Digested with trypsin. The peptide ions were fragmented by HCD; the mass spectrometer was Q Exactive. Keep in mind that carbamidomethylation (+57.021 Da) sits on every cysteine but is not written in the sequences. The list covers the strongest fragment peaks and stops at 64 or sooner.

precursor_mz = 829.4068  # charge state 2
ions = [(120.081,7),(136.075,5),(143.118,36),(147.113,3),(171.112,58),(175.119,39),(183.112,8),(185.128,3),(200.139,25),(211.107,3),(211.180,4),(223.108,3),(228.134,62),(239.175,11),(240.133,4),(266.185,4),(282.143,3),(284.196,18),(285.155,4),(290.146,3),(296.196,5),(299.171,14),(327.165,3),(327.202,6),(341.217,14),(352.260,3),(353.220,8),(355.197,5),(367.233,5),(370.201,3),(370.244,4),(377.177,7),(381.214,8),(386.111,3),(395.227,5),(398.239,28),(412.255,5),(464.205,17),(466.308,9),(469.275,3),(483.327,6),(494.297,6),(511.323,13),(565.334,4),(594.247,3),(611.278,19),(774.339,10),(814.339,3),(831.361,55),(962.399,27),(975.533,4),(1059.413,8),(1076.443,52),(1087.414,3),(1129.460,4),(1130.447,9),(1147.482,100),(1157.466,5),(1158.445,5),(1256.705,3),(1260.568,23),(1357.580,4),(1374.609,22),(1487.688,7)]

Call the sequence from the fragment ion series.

The neutral mass of the precursor (m/z 829.4068, 2+) is 1656.799 Da.

y-ion series, C-terminus onward, starting at 19.018 (water plus a proton):
y1 175.119: +156.101 = R
y2 290.146: +115.027 = D
y3 377.177: +87.031 = S
y4 464.205: +87.028 = S
y5 611.278: +147.073 = F
y6 774.339: +163.061 = Y
y7 831.361: +57.022 = G
y8 962.399: +131.038 = M
y9 1076.443: +114.044 = N
y10 1147.482: +71.039 = A
y11 1260.568: +113.086 = L/I
y12 1374.609: +114.041 = N
y13 1487.688: +113.079 = L/I
Interval from the last y ion to the full peptide (MH+): 170.12 = a gap (could be A + V, or G + L/I, in either order)

b ladder from the N-terminus, baseline proton = 1.007:
b2 171.112: +170.105 = a gap (could be A + V, or G + L/I, in either order)
b3 284.196: +113.084 = L/I
b4 398.239: +114.043 = N
b5 511.323: +113.084 = L/I

These steps get as far as [170.105]LNLANMGYFSSDR, leaving the gaps open. Any L could be I.

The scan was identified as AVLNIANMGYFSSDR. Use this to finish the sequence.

The gap of 170.105 is AV, calculated 170.106.
Whole peptide: calculated 1656.793 Da, measured 1656.799.

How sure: 99%
Matched peaks: 1147.482 [y10] | 228.134 [int(LN)] | 171.112 [b2] | 831.361 [y7] | 1076.443 [y9] | 175.119 [y1] | 143.118 [a2] | 398.239 [b4] | 962.399 [y8] | 200.139 [int(LN-CO)] | 1260.568 [y11] | 1374.609 [y12] | 611.278 [y5] | 284.196 [b3] | 464.205 [y4] | 341.217 [int(LNI)] | 299.171 [int(NIA)] | 511.323 [b5] | 774.339 [y6] | 1130.447 [y10-NH3] | 1059.413 [y9-NH3] | 381.214 [b4-NH3] | 120.081 [imm(F)] | 377.177 [y3] | 1487.688 [y13] | 494.297 [b5-NH3] | 327.202 [int(VLN)] | 483.327 [a5] | 412.255 [int(LNIA)] | 136.075 [imm(Y)] | 370.244 [a4] | 266.185 [b3-H2O] | 565.334 [b6-NH3] | 1129.460 [y10-H2O] | 1357.580 [y12-NH3] | 290.146 [y2] | 594.247 [y5-NH3] | 814.339 [y7-NH3] | 185.128 [int(IA)]